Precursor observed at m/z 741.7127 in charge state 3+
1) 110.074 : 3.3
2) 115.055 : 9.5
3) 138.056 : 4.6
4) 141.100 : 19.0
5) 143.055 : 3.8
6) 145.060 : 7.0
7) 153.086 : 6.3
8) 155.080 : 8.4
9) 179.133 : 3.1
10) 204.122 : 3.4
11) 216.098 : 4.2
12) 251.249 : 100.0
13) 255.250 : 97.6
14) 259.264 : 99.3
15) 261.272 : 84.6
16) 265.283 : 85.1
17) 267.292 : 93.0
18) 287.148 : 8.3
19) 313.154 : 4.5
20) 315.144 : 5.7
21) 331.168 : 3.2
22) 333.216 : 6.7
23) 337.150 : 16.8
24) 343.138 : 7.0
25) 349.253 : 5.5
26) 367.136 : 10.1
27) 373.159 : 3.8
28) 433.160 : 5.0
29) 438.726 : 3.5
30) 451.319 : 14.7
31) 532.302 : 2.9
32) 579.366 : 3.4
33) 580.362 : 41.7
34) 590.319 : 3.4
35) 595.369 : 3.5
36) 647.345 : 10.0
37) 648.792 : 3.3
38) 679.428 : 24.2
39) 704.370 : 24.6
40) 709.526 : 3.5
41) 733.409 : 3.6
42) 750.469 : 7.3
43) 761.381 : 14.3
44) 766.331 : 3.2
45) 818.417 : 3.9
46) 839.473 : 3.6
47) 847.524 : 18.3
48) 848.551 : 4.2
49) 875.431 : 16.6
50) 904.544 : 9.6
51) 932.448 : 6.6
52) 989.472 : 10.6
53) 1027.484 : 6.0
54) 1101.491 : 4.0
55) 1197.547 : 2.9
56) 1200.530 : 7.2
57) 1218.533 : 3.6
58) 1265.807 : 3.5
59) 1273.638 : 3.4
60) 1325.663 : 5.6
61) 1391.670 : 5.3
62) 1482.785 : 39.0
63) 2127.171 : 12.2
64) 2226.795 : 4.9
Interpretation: [TMTpro]-GGGGGGGGGGGGGGDTGPAVEK[TMTpro], 99%
Mods: a TMTpro tag on the N-terminus and a TMTpro tag on K22
Formula: C78[13C]14H149N25[15N]4O34
Calculated monoisotopic mass: 2222.1173 Da
Matched intensity: 21%
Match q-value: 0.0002
Protein: Mannosyltransferase (Alg9, A0A8C2MBQ4)
Precursor neutral mass: 2222.116 Da
Stretches of unproven order: G1-G5, G13-D15
What each peak is: 451.319 is y_1; 580.362 is y_2; 590.319 is b_5; 647.345 is b_6; 679.428 is y_3; 704.370 is b_7; 750.469 is y_4; 761.381 is b_8; 818.417 is b_9; 847.524 is y_5; 875.431 is b_10; 904.544 is y_6; 932.448 is b_11; 989.472 is b_12; 1200.530 is b_15-H2O; 1218.533 is b_15

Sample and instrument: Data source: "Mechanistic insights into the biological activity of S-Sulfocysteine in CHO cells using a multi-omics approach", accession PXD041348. Origin (species): Cricetulus griseus. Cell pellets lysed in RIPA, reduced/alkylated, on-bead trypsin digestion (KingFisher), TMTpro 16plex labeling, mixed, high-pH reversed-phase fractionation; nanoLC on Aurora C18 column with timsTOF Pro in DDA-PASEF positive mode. The sample: run type: fraction series; strain: CHO-K1 GS; material: cells; extract: tryptic peptides, high pH reversed-phase fraction; fraction: fraction 2. For digestion, trypsin was used. The experiment used timsTOF Pro as its mass spectrometer.